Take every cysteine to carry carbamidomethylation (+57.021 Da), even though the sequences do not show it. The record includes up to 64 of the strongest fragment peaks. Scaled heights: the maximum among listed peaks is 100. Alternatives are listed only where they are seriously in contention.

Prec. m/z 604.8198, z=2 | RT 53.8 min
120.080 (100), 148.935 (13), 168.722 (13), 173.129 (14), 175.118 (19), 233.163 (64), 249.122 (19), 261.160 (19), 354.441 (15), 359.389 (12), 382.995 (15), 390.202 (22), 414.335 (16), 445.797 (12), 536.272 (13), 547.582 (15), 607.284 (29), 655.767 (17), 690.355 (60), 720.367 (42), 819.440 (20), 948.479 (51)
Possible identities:
  FLEVLMDSVR	confident, 99%
Modifications: none; Calculated monoisotopic mass: 1207.6271 Da; Precursor error: -1.7 ppm; Intensity explained: 61%; Bond coverage: 5 of 9; Protein match: Rab3 GTPase-activating protein regulatory subunit (rbg-2, Q22670); Residues: 1022-1031; Taxon: Caenorhabditis elegans; Neutral mass: 1207.625 Da; Residues whose order the peaks leave open: F1-L2, M6-V9
Annotation: 120.08 is Imm-F, 233.16 is a2, 948.48 is y8, 720.37 is y6, 607.28 is y5, 390.20 is b3, 819.44 is y7, 175.12 is y1, 261.16 is b2

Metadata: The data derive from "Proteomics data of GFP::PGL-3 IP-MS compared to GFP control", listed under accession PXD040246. Species: Caenorhabditis elegans. Recorded for this sample: material: embryos; treatment: heat stress (26 °C); extract: GFP-Trap immunoprecipitation. Protease for the digest: trypsin. The mass spectrometer used was Orbitrap Exploris 480, with HCD as the fragmentation method.